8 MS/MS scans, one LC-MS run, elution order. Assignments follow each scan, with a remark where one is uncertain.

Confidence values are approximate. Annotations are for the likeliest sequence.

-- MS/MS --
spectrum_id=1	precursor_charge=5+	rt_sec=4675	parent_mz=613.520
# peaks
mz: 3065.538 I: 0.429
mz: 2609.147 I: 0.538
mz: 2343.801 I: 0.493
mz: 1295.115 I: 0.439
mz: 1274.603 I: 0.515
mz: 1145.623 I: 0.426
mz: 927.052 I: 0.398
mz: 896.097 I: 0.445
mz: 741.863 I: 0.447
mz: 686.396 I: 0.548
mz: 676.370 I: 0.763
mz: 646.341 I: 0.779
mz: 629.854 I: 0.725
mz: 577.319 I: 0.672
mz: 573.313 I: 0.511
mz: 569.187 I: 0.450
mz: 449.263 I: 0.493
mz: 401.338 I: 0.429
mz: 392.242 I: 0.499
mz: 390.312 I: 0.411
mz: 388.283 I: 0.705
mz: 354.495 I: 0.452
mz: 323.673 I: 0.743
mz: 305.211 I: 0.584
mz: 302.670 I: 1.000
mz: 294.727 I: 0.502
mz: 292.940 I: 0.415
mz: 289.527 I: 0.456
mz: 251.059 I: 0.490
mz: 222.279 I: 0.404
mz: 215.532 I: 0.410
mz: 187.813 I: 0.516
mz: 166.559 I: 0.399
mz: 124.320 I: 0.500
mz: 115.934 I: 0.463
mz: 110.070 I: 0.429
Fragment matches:
- y7, 1145.623
- y7(2+), 573.313
- y8(2+) +L, 629.854
- y9(2+) +L, 686.396
- b1 +(+304.21)-S, 392.242
- b2 +G, 449.263
- b3 +Q, 577.319
- b4-98, 646.341
- b8-98(2+), 676.370
- imm(H), 110.070
- intact tag, 305.211
First choice: (+304.21)-SGQS(+79.97)ADSK(+304.21)QDLLSHEQK(+304.21)GR 70%; or (+304.21)-SGQSADS(+79.97)K(+304.21)QDLLSHEQK(+304.21)GR 15%
From protein: Semenogelin-2 (SEMG2, Q02383) | Residues: 527-545 | Taxon: Homo sapiens

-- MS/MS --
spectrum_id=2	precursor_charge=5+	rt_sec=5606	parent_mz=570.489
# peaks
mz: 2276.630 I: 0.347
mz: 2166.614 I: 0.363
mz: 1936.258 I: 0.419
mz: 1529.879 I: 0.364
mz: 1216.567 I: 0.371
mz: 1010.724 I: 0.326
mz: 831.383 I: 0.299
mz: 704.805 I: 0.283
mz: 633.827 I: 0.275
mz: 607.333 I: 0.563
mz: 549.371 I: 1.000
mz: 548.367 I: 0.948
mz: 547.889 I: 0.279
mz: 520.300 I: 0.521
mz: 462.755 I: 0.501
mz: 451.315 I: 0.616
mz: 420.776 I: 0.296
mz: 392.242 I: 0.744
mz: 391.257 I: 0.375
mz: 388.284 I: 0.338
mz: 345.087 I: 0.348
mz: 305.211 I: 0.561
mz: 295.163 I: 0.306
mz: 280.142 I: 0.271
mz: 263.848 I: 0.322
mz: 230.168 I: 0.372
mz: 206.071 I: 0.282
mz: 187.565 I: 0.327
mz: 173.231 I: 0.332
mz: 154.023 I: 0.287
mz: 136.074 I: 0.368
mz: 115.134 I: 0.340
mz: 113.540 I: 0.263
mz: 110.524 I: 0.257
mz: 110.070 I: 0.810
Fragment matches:
- y1 +K(+304.21), 451.315
- y2 +P, 548.367
- b1 +(+304.21)-S, 392.242
- b2 +Q, 520.300
- b3 +S, 607.333
- imm(H), 110.070
- imm(Y), 136.074
- intact tag, 305.211
First choice: (+304.21)-SQSLS(+79.97)YASLK(+304.21)AGS(+79.97)HDPK(+304.21) 20%; or (+304.21)-SQSLS(+79.97)Y(+79.97)ASLK(+304.21)AGSHDPK(+304.21) 20%; or (+304.21)-SQSLS(+79.97)YAS(+79.97)LK(+304.21)AGSHDPK(+304.21) 15%; or (+304.21)-SQSLSY(+79.97)ASLK(+304.21)AGS(+79.97)HDPK(+304.21) 10%; or none of these 35%

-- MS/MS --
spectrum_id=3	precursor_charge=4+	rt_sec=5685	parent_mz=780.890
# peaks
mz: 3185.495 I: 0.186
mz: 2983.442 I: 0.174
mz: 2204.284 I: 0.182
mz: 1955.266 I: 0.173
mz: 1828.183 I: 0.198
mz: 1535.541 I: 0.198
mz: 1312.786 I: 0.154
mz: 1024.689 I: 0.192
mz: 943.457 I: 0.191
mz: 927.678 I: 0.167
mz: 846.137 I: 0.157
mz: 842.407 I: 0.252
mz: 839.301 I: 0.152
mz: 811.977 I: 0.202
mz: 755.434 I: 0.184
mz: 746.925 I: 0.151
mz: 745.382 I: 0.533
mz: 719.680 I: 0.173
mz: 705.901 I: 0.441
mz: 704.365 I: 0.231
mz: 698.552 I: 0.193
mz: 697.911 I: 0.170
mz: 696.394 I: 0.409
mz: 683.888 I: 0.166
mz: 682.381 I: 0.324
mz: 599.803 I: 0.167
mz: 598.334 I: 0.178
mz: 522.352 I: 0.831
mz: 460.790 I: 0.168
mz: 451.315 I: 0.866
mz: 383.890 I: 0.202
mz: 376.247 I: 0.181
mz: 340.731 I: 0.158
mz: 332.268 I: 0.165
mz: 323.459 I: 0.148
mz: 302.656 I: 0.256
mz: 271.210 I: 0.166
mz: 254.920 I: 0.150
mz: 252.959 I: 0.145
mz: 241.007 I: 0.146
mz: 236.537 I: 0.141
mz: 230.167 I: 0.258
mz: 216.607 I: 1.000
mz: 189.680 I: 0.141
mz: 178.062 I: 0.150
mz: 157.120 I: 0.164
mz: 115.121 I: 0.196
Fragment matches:
- y1 +K(+304.21), 451.315
- y2 +A, 522.352
- y3 +C(+57.02), 682.381
- y4 +C(+57.02), 842.407
- y5 +T, 943.457
- b1 +(+304.21)-A, 376.247
- b6-98(2+), 598.334
- b8-18(2+), 745.382
First choice: (+304.21)-ATS(+79.97)K(+304.21)GC(+57.02)ITVIGGGDTATC(+57.02)C(+57.02)AK(+304.21) 50%; or (+304.21)-AT(+79.97)SK(+304.21)GC(+57.02)ITVIGGGDTATC(+57.02)C(+57.02)AK(+304.21) 35%; or none of these 15%
From protein: Phosphoglycerate kinase 2 (PGK2, P07205) | Residues: 362-382 | Taxon: Homo sapiens

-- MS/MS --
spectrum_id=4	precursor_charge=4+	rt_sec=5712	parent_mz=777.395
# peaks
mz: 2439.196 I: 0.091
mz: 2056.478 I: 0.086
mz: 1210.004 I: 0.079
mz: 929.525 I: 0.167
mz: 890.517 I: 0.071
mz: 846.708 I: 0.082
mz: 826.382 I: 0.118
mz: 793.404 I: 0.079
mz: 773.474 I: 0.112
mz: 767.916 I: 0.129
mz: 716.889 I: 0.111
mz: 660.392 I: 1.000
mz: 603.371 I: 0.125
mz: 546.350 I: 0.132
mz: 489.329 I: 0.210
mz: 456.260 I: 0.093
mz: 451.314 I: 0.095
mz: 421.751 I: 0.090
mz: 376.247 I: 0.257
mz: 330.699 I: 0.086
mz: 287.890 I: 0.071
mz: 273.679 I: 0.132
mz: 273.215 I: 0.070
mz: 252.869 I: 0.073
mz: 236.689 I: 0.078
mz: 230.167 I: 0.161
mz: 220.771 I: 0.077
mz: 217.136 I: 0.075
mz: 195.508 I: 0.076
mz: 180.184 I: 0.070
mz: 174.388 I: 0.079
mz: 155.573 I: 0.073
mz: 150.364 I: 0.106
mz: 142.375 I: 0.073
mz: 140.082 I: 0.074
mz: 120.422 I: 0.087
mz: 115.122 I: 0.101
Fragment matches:
- y8, 826.382
- y11(2+) +IK(+304.21)Y, 767.916
- b1 +(+304.21)-A, 376.247
- b2 +I, 489.329
- b3 +G, 546.350
- b4 +G, 603.371
- b5 +G, 660.392
- b6 +L, 773.474
- b8-98, 929.525
First choice: (+304.21)-AIGGGLS(+79.97)SVGGGSSTIK(+304.21)YTTTSSSSR 45%; or (+304.21)-AIGGGLSS(+79.97)VGGGSSTIK(+304.21)YTTTSSSSR 15%; or (+304.21)-AIGGGLSSVGGGS(+79.97)STIK(+304.21)YTTTSSSSR 10%; or (+304.21)-AIGGGLSSVGGGSS(+79.97)TIK(+304.21)YTTTSSSSR 10%; or none of these 20%

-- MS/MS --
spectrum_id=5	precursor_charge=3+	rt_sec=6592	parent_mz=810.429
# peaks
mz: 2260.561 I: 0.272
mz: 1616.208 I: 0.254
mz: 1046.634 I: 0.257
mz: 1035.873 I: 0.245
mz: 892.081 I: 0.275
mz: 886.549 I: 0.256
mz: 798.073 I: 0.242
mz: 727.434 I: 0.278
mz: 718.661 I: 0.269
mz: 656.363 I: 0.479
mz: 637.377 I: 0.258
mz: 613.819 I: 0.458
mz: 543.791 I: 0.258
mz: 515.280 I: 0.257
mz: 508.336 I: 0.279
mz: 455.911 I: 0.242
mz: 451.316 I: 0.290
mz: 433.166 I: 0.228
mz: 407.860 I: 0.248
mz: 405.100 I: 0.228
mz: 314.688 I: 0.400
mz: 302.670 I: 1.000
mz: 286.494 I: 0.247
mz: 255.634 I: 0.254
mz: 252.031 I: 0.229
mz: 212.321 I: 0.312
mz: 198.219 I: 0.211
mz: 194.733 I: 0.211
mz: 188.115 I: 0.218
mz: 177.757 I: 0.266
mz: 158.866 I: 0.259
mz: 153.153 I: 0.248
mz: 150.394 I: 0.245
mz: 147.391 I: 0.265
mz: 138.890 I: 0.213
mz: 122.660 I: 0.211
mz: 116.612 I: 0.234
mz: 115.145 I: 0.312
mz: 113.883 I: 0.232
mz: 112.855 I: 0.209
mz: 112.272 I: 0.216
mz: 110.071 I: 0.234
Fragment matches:
- y1 +K(+304.21), 451.316
- y2 +G, 508.336
- y3 +E, 637.377
- b3(2+) +(+304.21)-VSH, 314.688
- b4 +V, 727.434
- b8(2+), 515.280
- b9(2+) +G, 543.791
- b11-98(2+), 613.819
- imm(H), 110.071
First choice: (+304.21)-VSHVSTGGGAS(+79.97)LELLEGK(+304.21) 90%
Molecular formula: C90[13C]14H176N23[15N]4O36P | Explained intensity: 23%

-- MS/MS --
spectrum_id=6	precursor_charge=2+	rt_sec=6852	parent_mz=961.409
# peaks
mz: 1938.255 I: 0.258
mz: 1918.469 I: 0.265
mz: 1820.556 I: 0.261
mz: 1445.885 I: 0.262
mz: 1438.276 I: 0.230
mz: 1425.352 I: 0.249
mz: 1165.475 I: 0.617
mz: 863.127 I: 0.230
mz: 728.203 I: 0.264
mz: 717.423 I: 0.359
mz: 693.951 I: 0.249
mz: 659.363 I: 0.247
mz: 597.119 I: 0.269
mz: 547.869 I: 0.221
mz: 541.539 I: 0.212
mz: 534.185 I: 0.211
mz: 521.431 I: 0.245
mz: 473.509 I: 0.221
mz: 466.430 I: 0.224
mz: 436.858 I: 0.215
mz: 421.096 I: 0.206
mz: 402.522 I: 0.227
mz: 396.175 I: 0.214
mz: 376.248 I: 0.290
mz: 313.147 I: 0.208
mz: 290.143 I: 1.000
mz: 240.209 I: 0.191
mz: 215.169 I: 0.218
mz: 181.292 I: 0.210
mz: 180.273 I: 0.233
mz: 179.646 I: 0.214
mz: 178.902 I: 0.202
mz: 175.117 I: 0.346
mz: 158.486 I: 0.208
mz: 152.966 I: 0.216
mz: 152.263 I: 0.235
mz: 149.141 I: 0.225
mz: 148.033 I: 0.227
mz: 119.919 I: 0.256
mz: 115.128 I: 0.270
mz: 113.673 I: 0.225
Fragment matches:
- y1 +R, 175.117
- y2 +D, 290.143
- y10, 1165.475
- b1 +(+304.21)-A, 376.248
- b4-98, 659.363
First choice: (+304.21)-AVS(+79.97)DSFGPGEWDDR 90%
Molecular formula: C74[13C]7H118N19[15N]2O31P | Explained intensity: 23% | From protein: Protein lifeguard 3 (TMBIM1, Q969X1) | Residues: 79-92 | Taxon: Homo sapiens

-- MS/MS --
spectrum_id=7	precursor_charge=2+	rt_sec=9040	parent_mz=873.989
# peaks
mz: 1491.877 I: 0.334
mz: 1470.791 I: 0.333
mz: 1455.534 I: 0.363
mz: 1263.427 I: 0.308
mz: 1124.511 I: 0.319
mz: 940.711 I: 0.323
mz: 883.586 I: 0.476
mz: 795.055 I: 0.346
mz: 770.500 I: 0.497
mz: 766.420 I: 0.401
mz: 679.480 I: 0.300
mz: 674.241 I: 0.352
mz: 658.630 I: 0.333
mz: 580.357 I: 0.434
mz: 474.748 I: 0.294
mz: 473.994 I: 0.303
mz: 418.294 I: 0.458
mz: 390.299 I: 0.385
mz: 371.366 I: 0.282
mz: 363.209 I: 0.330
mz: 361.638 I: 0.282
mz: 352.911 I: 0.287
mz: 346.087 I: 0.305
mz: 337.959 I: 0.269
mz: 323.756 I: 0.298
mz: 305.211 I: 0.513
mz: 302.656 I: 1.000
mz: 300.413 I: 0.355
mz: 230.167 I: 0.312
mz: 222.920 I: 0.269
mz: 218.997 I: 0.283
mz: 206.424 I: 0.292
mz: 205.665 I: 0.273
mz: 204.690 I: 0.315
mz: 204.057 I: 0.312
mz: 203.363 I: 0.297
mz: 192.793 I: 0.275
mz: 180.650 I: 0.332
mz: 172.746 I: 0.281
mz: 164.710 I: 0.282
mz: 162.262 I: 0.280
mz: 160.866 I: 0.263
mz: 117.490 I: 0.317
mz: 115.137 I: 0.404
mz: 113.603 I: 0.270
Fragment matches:
- y2 +EK(+304.21), 580.357
- y4 +GE, 766.420
- b1 +(+304.21)-L, 418.294
- b5-98, 770.500
- b6-98, 883.586
- a1, 390.299
First choice: (+304.21)-LVS(+79.97)ALIGEEK(+304.21) 90%
Molecular formula: C63[13C]14H134N13[15N]4O25P | Explained intensity: 17% | From protein: A-kinase anchor protein 4 (AKAP4, Q5JQC9) | Residues: 430-439 | Taxon: Homo sapiens

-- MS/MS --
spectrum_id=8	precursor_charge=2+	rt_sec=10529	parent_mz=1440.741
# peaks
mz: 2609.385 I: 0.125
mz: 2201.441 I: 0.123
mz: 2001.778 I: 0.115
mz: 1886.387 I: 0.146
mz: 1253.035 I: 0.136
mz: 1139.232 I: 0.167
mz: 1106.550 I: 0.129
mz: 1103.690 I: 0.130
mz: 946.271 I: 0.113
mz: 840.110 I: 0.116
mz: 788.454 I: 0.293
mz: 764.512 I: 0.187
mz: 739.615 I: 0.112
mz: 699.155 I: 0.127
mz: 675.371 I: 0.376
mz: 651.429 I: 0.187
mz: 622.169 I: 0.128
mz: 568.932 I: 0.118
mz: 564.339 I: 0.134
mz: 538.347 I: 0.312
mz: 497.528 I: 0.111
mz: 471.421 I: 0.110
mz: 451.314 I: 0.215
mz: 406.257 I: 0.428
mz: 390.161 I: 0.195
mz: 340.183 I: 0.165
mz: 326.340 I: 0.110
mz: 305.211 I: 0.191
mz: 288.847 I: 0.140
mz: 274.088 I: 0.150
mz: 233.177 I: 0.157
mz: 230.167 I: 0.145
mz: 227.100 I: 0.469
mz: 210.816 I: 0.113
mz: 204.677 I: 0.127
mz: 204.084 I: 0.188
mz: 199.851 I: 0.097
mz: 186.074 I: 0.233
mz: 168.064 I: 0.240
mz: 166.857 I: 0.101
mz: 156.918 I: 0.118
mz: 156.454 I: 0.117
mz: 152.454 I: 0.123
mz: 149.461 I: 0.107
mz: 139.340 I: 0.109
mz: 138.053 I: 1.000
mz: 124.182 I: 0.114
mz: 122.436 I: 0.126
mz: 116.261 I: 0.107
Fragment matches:
- y1 +K(+304.21), 451.314
- y2 +S, 538.347
- y3 +L, 651.429
- y4 +I, 764.512
- y7 +PEI, 1103.690
- b1 +(+304.21)-T, 406.257
- b3-98, 675.371
- b4-98, 788.454
- b7-98, 1106.550
- a2, 564.339
- int. PEI, 340.183
- int. PEY, 390.161
- intact tag, 305.211
First choice: (+304.21)-TWT(+79.97)LC(+57.02)GTPEYLAPEIILSK(+304.21) 90%; or (+304.21)-TWTLC(+57.02)GT(+79.97)PEYLAPEIILSK(+304.21) 5%
Molecular formula: C117[13C]14H209N24[15N]4O39PS | Explained intensity: 33%

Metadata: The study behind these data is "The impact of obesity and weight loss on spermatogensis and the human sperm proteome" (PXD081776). Material from Homo sapiens was analysed. Digestion enzyme: trypsin. Precursors were fragmented using HCD; instrument: Q Exactive.